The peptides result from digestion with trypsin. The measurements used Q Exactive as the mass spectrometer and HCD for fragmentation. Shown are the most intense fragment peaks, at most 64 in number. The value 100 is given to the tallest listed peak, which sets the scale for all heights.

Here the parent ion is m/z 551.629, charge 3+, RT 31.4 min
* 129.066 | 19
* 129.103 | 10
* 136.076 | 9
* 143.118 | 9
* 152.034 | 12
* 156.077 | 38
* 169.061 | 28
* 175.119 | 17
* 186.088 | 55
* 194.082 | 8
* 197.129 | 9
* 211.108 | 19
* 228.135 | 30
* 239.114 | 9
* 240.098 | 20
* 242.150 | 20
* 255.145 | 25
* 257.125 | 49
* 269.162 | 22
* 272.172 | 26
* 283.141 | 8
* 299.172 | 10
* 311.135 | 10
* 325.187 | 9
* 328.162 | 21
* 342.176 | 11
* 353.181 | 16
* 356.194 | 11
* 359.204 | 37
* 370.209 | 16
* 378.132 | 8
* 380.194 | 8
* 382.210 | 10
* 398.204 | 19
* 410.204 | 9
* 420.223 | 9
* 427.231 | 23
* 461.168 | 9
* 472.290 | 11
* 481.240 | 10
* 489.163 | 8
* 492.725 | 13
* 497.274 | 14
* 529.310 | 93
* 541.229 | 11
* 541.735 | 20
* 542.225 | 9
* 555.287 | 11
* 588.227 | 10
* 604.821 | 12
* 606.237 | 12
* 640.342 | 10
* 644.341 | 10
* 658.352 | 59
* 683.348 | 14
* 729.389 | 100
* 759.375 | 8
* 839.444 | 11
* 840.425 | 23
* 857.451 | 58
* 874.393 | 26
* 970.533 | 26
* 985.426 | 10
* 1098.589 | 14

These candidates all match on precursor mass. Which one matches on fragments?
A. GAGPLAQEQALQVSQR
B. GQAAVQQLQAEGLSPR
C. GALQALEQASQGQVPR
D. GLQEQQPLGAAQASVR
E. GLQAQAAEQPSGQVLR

Selected: B, GQAAVQQLQAEGLSPR.

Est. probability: 99%
Fragment annotation: {"b2-NH3": 169.061, "y1": 175.119, "b2": 186.088, "y4-NH3²⁺": 228.135, "b3-H2O": 239.114, "b3-NH3": 240.098, "internal-QL": 242.150, "y2-NH3": 255.145, "b3": 257.125, "y2": 272.172, "internal-AVQ": 299.172, "b4-NH3": 311.135, "b4": 328.162, "y3-NH3": 342.176, "y7-H2O²⁺": 356.194, "y3": 359.204, "internal-QQL": 370.209, "b5-NH3": 410.204, "y8-H2O²⁺": 420.223, "b5": 427.231, "y4": 472.290, "y5": 529.310, "b6": 555.287, "y11-H2O²⁺": 604.821, "y6-H2O": 640.342, "y6": 658.352, "b7": 683.348, "y7": 729.389, "y8-H2O": 839.444, "y8-NH3": 840.425, "y8": 857.451, "y9": 970.533, "y10": 1098.589}